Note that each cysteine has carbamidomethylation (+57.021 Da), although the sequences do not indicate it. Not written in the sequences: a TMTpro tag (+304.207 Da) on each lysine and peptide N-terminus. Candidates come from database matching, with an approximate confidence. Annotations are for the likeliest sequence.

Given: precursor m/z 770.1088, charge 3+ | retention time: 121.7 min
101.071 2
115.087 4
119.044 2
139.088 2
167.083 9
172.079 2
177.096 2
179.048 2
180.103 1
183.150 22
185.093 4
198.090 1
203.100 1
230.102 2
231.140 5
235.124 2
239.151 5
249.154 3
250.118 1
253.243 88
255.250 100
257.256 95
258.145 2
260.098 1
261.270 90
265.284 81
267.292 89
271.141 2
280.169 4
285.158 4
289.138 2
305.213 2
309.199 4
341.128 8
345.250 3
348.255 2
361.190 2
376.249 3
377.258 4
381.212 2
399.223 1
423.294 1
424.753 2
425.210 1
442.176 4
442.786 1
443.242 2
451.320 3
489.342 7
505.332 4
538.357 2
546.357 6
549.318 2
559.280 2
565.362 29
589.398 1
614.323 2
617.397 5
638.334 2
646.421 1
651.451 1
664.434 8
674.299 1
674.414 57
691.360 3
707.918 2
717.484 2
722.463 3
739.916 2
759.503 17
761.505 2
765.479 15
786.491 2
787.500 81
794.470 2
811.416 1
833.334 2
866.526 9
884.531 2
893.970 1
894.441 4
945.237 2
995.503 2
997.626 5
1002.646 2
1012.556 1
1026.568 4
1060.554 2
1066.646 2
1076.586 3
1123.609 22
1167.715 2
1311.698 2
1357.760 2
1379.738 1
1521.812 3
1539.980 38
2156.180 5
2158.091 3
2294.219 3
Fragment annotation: 787.500: b6 | 674.414: b5 | 565.362: y2 | 1123.609: y7 | 759.503: a6 | 765.479: y4 | 866.526: y5 | 664.434: y3 | 489.342: b2 | 546.357: b3 | 617.397: b4 | 997.626: b8 | 1026.568: y6 | 376.249: b1 | 1521.812: y11 | 451.320: y1 | 305.213: intact tag | 1066.646: b9-H2O | 1167.715: b10-H2O | 348.255: a1 | 1311.698: y9 | 399.223: int. PIST | 589.398: a4 | 646.421: y3-H2O
Matches:
  ALGAGLPISTPCTTVNK	firm
Modified residues: only the fixed ones
Molecular formula: C89[13C]14H176N22[15N]4O30S
Calculated monoisotopic mass: 2307.3117 Da
Precursor mass error: -3.1 ppm
Explained intensity: 27%
Bond coverage: 14 of 16
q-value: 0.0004
Observed mass: 2307.305 Da
Cleavage: one end was not made by the enzyme

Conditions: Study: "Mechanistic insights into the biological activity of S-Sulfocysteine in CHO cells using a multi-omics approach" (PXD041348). The sample derives from Cricetulus griseus. Sample details: run type: fraction series; strain: CHO-K1 GS; material: cells; extract: tryptic peptides, high pH reversed-phase fraction; fraction: fraction 4. The sample was digested using trypsin. The instrument used was timsTOF Pro.